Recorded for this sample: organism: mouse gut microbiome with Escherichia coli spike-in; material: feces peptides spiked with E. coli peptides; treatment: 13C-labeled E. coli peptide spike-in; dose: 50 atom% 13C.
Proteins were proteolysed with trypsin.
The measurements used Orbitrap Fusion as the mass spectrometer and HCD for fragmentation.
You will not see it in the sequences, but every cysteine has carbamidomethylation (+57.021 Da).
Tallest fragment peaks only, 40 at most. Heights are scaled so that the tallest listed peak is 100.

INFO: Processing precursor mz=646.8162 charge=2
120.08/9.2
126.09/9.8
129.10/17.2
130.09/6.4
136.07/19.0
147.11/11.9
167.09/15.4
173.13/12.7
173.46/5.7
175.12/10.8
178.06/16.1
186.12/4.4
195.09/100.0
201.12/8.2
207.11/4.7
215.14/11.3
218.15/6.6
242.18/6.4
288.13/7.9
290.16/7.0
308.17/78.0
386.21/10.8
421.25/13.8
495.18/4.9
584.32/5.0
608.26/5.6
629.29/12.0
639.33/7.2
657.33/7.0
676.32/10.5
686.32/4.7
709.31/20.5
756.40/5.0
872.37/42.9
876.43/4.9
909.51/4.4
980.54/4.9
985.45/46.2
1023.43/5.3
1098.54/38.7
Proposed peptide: GHLLYTLCCR
Confidence: 50%
Alternative assignments: GHLIYTLCCR (50%)
Measured neutral mass: 1291.618 Da
Explained peaks (best match):
mz,ion
195.09,b2
308.17,b3
985.45,y7
872.37,y6
1098.54,y8
709.31,y5
136.07,Imm-Y
167.09,a2
421.25,b4
215.14,int TL
175.12,y1
290.16,b3-H2O
608.26,y4
584.32,b5
495.18,y3